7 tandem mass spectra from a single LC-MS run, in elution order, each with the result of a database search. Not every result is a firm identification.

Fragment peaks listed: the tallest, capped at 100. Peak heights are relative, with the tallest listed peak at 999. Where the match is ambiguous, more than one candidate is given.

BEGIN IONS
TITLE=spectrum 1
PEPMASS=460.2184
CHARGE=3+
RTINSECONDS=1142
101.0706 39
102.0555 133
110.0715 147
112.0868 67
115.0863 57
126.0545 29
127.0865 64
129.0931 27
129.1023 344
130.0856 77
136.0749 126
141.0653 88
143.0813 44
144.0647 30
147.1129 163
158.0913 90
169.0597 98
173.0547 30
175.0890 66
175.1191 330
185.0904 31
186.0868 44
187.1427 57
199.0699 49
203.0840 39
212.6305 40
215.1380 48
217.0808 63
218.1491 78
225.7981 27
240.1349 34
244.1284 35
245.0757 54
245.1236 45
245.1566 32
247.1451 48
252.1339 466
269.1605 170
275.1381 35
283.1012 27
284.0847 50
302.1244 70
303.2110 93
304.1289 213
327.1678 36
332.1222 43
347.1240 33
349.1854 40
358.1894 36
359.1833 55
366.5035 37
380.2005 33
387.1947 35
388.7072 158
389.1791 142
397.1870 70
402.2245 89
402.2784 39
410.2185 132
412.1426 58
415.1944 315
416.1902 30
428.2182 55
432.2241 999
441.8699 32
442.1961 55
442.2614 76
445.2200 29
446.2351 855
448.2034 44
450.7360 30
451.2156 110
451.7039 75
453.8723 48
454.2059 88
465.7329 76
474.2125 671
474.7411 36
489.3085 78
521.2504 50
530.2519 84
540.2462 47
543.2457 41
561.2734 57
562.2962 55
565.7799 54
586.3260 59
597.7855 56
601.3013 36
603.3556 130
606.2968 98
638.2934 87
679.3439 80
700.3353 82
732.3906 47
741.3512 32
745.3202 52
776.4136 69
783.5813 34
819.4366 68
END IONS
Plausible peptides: {"QGDEESENSVKR with an M+1 precursor": 0.90}
Chemical formula: C53H88N18O25
Calculated monoisotopic mass: 1376.6168 Da
Matched intensity: 20%
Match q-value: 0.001
Identified fragments: 175.1191 is y1, 303.2110 is y2, 402.2784 is y3, 489.3085 is y4, 245.1566 is y4(2+), 603.3556 is y5, 732.3906 is y6, 819.4366 is y7, 410.2185 is y7(2+), 474.7411 is y8(2+), 186.0868 is b2, 586.3260 is y5-NH3, 358.1894 is y6-NH3(2+), 465.7329 is y8-H2O(2+), 530.2519 is y9-H2O(2+), 169.0597 is b2-NH3, 283.1012 is b3-H2O, 284.0847 is b3-NH3, 412.1426 is b4-H2O, 101.0706 is a1, 158.0913 is a2, 453.8723 is prec-H2O(3+), 454.2059 is prec-NH3(3+), 102.0555 is Imm-E, 112.0868 is Imm-R-NH3

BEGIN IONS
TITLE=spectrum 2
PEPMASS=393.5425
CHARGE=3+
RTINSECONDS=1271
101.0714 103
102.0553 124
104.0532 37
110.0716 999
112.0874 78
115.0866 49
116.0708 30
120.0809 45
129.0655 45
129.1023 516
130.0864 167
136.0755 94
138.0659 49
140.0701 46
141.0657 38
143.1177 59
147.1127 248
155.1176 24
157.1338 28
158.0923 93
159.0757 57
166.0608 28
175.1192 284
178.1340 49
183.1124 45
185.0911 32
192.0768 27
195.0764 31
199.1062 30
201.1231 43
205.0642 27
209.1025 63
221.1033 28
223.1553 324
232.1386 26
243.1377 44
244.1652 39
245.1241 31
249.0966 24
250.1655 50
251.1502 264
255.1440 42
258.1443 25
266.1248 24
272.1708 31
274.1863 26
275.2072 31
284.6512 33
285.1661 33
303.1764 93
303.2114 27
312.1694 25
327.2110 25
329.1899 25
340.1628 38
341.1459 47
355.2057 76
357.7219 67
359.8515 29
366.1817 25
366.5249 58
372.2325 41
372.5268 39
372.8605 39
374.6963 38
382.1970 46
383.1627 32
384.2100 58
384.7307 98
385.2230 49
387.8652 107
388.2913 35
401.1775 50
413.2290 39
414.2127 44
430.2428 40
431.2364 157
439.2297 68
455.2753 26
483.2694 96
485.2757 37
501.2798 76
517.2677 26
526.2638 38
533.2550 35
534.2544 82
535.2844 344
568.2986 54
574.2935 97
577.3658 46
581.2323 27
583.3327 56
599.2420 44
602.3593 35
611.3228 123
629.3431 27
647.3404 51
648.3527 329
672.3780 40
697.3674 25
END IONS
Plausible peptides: {"[+27.9949]-RGLQQHQAGR": 0.75}
Identified fragments: 175.1192 is y1, 232.1386 is y2, 303.1764 is y3, 431.2364 is y4, 568.2986 is y5, 284.6512 is y5(2+), 355.2057 is b3, 483.2694 is b4, 611.3228 is b5, 374.6963 is b6(2+), 158.0923 is y1-NH3, 285.1661 is y3-H2O, 413.2290 is y4-H2O, 414.2127 is y4-NH3, 340.1628 is y6-NH3(2+), 366.1817 is b6-NH3(2+), 327.2110 is a3, 455.2753 is a4, 583.3327 is a5, 387.8652 is prec-NH3(3+), 101.0714 is Imm-Q, 110.0716 is Imm-H, 112.0874 is Imm-R-NH3

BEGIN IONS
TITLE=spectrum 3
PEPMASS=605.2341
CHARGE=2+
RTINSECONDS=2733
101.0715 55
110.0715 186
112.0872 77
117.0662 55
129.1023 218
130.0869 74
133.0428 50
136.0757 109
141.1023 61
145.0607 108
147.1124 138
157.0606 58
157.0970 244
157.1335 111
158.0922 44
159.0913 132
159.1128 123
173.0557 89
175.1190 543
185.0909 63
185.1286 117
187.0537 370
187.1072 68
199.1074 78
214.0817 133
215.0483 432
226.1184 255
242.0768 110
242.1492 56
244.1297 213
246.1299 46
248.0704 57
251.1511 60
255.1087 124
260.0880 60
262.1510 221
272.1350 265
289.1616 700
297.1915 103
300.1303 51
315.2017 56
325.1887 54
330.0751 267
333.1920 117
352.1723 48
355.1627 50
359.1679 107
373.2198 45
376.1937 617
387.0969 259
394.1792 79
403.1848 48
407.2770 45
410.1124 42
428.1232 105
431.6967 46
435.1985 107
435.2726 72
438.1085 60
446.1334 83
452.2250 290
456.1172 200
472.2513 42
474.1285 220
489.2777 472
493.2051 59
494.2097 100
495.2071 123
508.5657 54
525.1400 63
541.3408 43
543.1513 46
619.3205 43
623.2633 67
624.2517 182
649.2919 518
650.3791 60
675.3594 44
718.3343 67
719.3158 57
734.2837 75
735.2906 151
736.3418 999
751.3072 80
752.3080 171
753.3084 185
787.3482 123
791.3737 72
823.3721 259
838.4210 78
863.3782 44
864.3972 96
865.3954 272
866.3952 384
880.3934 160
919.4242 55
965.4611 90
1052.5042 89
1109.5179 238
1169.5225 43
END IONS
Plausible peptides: {"C[+39.9949]ADGSSC[+57.0215]INSR": 0.75}
Identified fragments: 175.1190 is y1, 262.1510 is y2, 376.1937 is y3, 489.2777 is y4, 736.3418 is y6, 823.3721 is y7, 880.3934 is y8, 215.0483 is b2, 330.0751 is b3, 387.0969 is b4, 474.1285 is b5, 158.0922 is y1-NH3, 359.1679 is y3-NH3, 472.2513 is y4-NH3, 718.3343 is y6-H2O, 719.3158 is y6-NH3, 403.1848 is y7-H2O(2+), 431.6967 is y8-H2O(2+), 456.1172 is b5-H2O, 543.1513 is b6-H2O, 187.0537 is a2, 446.1334 is a5, 242.0768 is internal DGS-H2O, 260.0880 is internal DGS, 112.0872 is Imm-R-NH3, 133.0428 is Imm-C(cam)

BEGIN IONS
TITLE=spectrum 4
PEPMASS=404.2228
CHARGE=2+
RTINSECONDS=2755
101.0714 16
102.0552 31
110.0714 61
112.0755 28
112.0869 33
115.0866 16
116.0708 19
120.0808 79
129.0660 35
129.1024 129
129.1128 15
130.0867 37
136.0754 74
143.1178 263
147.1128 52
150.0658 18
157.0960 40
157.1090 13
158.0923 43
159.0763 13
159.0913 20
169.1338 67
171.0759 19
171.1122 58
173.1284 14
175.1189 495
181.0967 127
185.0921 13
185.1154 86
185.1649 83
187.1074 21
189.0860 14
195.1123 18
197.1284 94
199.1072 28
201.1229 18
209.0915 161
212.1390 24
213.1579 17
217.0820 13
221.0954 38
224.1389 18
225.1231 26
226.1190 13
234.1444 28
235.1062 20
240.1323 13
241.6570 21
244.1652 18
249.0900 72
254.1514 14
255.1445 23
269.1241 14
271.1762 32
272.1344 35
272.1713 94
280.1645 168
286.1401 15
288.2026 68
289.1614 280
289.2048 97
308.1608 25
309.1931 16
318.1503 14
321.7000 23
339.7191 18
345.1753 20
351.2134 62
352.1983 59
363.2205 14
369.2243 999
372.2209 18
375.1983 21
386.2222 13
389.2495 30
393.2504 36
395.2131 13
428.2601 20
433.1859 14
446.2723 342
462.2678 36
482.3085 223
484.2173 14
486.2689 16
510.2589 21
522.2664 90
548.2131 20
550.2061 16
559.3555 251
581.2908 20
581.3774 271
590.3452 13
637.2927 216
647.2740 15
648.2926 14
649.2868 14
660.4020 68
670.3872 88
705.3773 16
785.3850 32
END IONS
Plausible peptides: {"M[+15.9949]TLGTLR": 0.99}
Chemical formula: C33H62N10O11S
Calculated monoisotopic mass: 806.4320 Da
Matched intensity: 24%
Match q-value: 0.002
Identified fragments: 175.1189 is y1, 288.2026 is y2, 389.2495 is y3, 446.2723 is y4, 559.3555 is y5, 660.4020 is y6, 249.0900 is b2, 157.1090 is y1-H2O, 158.0923 is y1-NH3, 271.1762 is y2-NH3, 372.2209 is y3-NH3, 428.2601 is y4-H2O, 321.7000 is y6-H2O(2+), 185.0921 is b2-CH4SO, 221.0954 is a2, 395.2131 is prec-H2O(2+), 112.0869 is Imm-R-NH3, 129.1128 is Imm-R

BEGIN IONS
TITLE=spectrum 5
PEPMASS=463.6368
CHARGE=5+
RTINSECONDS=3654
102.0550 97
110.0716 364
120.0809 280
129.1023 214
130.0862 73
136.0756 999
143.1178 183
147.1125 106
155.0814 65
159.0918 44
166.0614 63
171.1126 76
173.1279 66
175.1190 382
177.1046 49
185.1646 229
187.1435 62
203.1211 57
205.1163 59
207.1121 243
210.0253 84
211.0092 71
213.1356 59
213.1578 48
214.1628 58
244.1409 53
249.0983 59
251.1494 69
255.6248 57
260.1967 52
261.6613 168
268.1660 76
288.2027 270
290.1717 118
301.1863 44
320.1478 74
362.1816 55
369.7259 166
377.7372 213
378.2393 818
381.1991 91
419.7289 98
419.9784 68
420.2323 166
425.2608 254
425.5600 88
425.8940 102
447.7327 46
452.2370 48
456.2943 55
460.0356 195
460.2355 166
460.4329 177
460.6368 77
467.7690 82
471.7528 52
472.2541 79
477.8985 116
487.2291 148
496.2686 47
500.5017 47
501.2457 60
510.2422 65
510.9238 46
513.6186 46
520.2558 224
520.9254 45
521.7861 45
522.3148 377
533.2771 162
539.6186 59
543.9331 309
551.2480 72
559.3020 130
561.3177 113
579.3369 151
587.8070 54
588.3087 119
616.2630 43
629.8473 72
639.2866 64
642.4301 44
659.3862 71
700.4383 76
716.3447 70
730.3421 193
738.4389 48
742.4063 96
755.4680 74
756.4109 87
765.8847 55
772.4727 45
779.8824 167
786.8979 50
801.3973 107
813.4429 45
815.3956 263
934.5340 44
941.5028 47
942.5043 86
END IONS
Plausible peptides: {"SRHEEH[+57.0215]ERPPFVAYPHLR": 0.55, "SRHEEHE[+57.0215]RPPFVAYPHLR": 0.10}
Identified fragments (best match): 175.1190 is y1, 288.2027 is y2, 425.2608 is y3, 213.1356 is y3(2+), 522.3148 is y4, 261.6613 is y4(2+), 756.4109 is y6, 559.3020 is y13(3+), 244.1409 is b2, 381.1991 is b3, 510.2422 is b4, 255.6248 is b4(2+), 639.2866 is b5, 320.1478 is b5(2+), 730.3421 is b11(2+), 487.2291 is b11(3+), 779.8824 is b12(2+), 520.2558 is b12(3+), 815.3956 is b13(2+), 543.9331 is b13(3+), 419.7289 is y7-NH3(2+), 551.2480 is b8-NH3(2+), 460.0356 is prec-H2O(5+), 460.2355 is prec-NH3(5+), 143.1178 is internal VA-CO, 171.1126 is internal VA, 251.1494 is internal HL, 102.0550 is Imm-E, 110.0716 is Imm-H, 120.0809 is Imm-F, 136.0756 is Imm-Y, 460.4329 is prec-NH3(5+)+i, 460.6368 is prec-NH3(5+)+2i

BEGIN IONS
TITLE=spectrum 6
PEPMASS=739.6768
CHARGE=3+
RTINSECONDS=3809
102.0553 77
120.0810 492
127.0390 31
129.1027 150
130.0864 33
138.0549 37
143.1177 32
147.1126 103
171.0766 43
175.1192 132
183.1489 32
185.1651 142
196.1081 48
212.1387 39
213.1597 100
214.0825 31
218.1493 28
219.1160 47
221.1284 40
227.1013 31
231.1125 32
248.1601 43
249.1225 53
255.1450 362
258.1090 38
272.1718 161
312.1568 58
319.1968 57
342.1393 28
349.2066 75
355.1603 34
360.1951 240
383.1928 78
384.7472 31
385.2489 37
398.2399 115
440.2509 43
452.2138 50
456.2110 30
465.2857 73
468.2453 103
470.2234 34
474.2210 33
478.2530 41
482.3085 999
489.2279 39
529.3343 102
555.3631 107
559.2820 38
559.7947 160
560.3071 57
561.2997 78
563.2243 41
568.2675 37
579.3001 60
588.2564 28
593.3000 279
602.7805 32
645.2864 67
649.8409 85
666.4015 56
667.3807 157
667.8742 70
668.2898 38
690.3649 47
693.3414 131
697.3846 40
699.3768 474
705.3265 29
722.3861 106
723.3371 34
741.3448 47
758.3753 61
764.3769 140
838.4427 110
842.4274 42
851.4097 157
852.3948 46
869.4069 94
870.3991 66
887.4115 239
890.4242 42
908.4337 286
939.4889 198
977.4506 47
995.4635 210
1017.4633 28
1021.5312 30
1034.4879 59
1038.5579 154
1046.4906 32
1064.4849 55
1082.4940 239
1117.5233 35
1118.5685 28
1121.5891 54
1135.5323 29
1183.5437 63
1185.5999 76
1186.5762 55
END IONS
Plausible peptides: {"[+27.9949]-TKSENGLEFTSSGSANTETTK": 0.60, "TKS[+27.9949]ENGLEFTSSGSANTETTK": 0.20, "TK[+27.9949]SENGLEFTSSGSANTETTK": 0.05}
Identified fragments (best match): 147.1126 is y1, 248.1601 is y2, 349.2066 is y3, 478.2530 is y4, 579.3001 is y5, 693.3414 is y6, 764.3769 is y7, 851.4097 is y8, 908.4337 is y9, 995.4635 is y10, 1082.4940 is y11, 1183.5437 is y12, 474.2210 is b4, 588.2564 is b5, 645.2864 is b6, 758.3753 is b7, 887.4115 is b8, 1034.4879 is b9, 1135.5323 is b10, 568.2675 is b10(2+), 870.3991 is b17(2+), 129.1027 is y1-H2O, 130.0864 is y1-NH3, 231.1125 is y4-NH3(2+), 890.4242 is y9-H2O, 977.4506 is y10-H2O, 489.2279 is y10-H2O(2+), 1064.4849 is y11-H2O, 456.2110 is b4-H2O, 741.3448 is b7-NH3, 869.4069 is b8-H2O, 1017.4633 is b9-NH3, 1117.5233 is b10-H2O, 602.7805 is b11-H2O(2+), 102.0553 is a1, 120.0810 is Imm-F

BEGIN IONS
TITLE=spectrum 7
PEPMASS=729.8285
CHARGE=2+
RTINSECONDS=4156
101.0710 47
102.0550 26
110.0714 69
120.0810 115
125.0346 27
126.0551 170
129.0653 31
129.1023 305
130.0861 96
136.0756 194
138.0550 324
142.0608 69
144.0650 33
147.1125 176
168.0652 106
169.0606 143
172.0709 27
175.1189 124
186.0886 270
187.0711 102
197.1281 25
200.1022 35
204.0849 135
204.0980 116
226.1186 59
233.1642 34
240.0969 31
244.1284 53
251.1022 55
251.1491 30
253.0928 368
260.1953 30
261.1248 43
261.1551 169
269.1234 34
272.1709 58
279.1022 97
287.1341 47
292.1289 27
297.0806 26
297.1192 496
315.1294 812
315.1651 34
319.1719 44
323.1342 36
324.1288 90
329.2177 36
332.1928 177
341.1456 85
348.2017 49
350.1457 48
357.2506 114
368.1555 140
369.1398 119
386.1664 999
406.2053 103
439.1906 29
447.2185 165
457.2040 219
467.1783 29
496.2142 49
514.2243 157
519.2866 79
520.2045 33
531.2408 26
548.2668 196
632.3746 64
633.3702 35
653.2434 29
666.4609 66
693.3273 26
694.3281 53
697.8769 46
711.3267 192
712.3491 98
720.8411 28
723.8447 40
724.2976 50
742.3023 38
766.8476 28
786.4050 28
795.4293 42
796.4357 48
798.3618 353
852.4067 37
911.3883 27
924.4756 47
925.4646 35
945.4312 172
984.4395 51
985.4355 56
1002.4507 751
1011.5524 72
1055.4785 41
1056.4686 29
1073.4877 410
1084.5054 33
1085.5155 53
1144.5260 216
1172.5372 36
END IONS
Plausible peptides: {"[+27.9949]-TGQAAGFSYTDANK": 0.85}
Chemical formula: C62H91N17O24
Calculated monoisotopic mass: 1457.6423 Da
Matched intensity: 67%
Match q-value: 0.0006
Identified fragments: 147.1125 is y1, 261.1551 is y2, 332.1928 is y3, 447.2185 is y4, 548.2668 is y5, 711.3267 is y6, 798.3618 is y7, 945.4312 is y8, 1002.4507 is y9, 1073.4877 is y10, 1144.5260 is y11, 187.0711 is b2, 315.1294 is b3, 386.1664 is b4, 457.2040 is b5, 514.2243 is b6, 911.3883 is b9, 129.1023 is y1-H2O, 130.0861 is y1-NH3, 244.1284 is y2-NH3, 315.1651 is y3-NH3, 531.2408 is y5-NH3, 984.4395 is y9-H2O, 1055.4785 is y10-H2O, 1056.4686 is y10-NH3, 169.0606 is b2-H2O, 297.1192 is b3-H2O, 368.1555 is b4-H2O, 369.1398 is b4-NH3, 439.1906 is b5-H2O, 496.2142 is b6-H2O, 102.0550 is a1, 287.1341 is a3, 129.0653 is internal AG, 186.0886 is internal GQ, 200.1022 is internal QA, 251.1022 is internal SY, 292.1289 is internal GFS, 467.1783 is internal SYTD, 101.0710 is Imm-Q, 120.0810 is Imm-F, 136.0756 is Imm-Y, 985.4355 is y9-H2O+i

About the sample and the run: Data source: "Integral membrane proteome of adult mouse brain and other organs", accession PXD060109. The biological material was derived from Mus musculus. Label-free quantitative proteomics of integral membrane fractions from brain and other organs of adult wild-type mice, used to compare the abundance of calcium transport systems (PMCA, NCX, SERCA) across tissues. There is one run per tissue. Recorded for this sample: genotype: wild type; material: kidney; extract: integral membrane fraction (carbonate-extracted); time: adult. Digest: trypsin.